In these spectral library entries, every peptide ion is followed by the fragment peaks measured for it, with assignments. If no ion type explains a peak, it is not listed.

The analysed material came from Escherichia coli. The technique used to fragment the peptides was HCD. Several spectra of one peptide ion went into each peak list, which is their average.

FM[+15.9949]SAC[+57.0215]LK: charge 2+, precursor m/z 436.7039
120.081=100 "imm. F"
129.102=41 "y1-H2O"
130.086=18 "y1-NH3"
133.043=11 "imm. C(cam)"
147.113=25 "y1"
260.197=9 "y2"
319.106=12 "int. SAC[+57.0215]"
404.705=8 "parent-CH4SO++"
420.227=11 "y3"
491.266=8 "y4"
578.297=34 "y5"
661.333=18 "y6-CH4SO"
725.334=7 "y6"
Probability: 0.99

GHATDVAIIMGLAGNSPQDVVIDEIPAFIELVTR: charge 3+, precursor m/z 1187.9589
276.168=3 "y2"
341.148=9 "int. PQD"
440.213=5 "int. PQDV"
488.323=4 "y4"
523.310=3 "y9++"
539.286=4 "int. PQDVV"
581.271=7 "b6"
617.366=4 "y5"
652.303=10 "b7"
730.453=4 "y6"
737.397=3 "a8"
765.394=21 "b8"
877.519=5 "y7"
878.481=18 "b9"
948.554=3 "y8"
1027.565=3 "y18++"
1045.611=100 "y9"
1066.542=7 "b11"
1158.698=13 "y10"
1179.628=11 "b12"
1250.663=10 "b13"
1287.741=13 "y11"
1307.685=3 "b14"
1402.766=31 "y12"
1421.732=4 "b15"
1490.755=3 "b16-H2O"
1515.855=35 "y13"
1614.923=23 "y14"
1713.984=4 "y15"
1829.015=3 "y16"
2054.129=4 "y18"
Probability: 0.99